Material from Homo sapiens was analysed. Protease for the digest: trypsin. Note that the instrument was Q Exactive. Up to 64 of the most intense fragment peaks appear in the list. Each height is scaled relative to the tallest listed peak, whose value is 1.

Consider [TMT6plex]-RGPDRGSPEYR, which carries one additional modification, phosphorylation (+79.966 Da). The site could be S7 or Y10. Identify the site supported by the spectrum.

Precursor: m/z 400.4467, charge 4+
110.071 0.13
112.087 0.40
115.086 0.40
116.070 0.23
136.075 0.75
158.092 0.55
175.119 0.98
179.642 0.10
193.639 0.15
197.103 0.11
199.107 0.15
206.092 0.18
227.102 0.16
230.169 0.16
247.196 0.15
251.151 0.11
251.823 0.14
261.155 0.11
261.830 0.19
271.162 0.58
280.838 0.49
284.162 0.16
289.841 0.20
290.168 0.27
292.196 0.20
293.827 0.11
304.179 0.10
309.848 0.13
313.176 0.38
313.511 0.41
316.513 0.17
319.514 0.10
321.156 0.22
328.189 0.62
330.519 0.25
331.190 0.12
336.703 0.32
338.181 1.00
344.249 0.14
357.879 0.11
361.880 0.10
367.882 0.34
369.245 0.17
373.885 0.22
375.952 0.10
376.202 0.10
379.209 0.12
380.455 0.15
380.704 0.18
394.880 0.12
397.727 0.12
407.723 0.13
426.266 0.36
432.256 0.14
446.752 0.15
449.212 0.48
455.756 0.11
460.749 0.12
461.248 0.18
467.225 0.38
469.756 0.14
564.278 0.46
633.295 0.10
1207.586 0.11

Modification at S7 explains y2 at 338.181, y3 at 467.225 and y4 at 564.278; modification at Y10 does not. The answer is S7, corresponding to [TMT6plex]-RGPDRGS[Phospho]PEYR.

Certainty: 99%
Assignments: immonium R-NH3 = 112.087 | immonium Y = 136.075 | y1-NH3 = 158.092 | y1 = 175.119 | b1^2 = 193.639 | internal-PE-CO = 199.107 | internal-PE = 227.102 | tag ion = 230.169 | b5^3 = 271.162 | b6^3 = 290.168 | y2-NH3 = 321.156 | b4^2 = 328.189 | y2 = 338.181 | parent-H3PO4^4 = 375.952 | parent-H3PO4^4 M+1 = 376.202 | b5-NH3^2 = 397.727 | b2-NH3 = 426.266 | y3-H2O = 449.212 | y3 = 467.225 | y4 = 564.278 | y5-H3PO4 = 633.295